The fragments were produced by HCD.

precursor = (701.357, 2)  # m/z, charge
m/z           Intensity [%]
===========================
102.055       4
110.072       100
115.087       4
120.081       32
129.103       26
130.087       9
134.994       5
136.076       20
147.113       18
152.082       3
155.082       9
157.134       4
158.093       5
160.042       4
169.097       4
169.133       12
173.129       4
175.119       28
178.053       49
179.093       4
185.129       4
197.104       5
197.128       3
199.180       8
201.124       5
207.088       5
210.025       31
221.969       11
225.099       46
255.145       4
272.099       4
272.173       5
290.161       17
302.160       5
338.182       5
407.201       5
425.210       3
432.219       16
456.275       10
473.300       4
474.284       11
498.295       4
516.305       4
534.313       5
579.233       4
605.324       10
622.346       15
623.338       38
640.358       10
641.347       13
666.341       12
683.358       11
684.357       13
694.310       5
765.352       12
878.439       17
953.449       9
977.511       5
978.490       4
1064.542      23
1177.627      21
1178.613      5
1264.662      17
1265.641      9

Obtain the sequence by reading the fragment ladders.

Converting the precursor at m/z 701.357 (2+) to neutral mass gives 1400.699 Da.

y series read C-terminus first; origin at water plus a proton (19.018):
y1 175.119: +156.101 = R
y3 432.219: +257.100 = a gap, perhaps A + W, or C(+57.02) + P, or E + Q
y5 694.310: +262.091 = a gap, perhaps D + F, or M + M
y6 765.352: +71.042 = A
y7 878.439: +113.087 = L/I
y8 977.511: +99.072 = V
y9 1064.542: +87.031 = S
y10 1177.627: +113.085 = L/I
y11 1264.662: +87.035 = S
From the final y ion to the whole peptide (MH+): 137.04 = H

b ions: N-terminus first, starting mass one proton (1.007):
b2 225.099: +224.092 = a gap, perhaps H + S
b3 338.182: +113.083 = L/I
b4 425.210: +87.028 = S

Combined: HSLSVLA[262.091 Da][257.100 Da]R. These steps give only the mass of each gap. Any L could be I.

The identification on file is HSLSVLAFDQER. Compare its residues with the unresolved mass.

Gap 262.091 -> FD (262.095)
Gap 257.100 -> QE (257.101)
Calculated mass 1400.705 Da; observed 1400.699 Da.

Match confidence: 0.99
Fragment annotation: immonium H at 110.072 | b(2) at 225.099 | immonium F at 120.081 | y(1) at 175.119 | y(9) at 1064.542 | y(10) at 1177.627 | y(11) at 1264.662 | y(7) at 878.439 | y(3) at 432.219 | y(6) at 765.352 | internal SL at 201.124 | b(3) at 338.182 | y(8) at 977.511 | b(2)-H2O at 207.088 | y(1)-NH3 at 158.093 | y(5) at 694.310 | b(4)-H2O at 407.201 | a(2) at 197.104 | internal LA at 185.129 | internal SL-CO at 173.129 | internal LA-CO at 157.134 | immonium E at 102.055 | b(4) at 425.210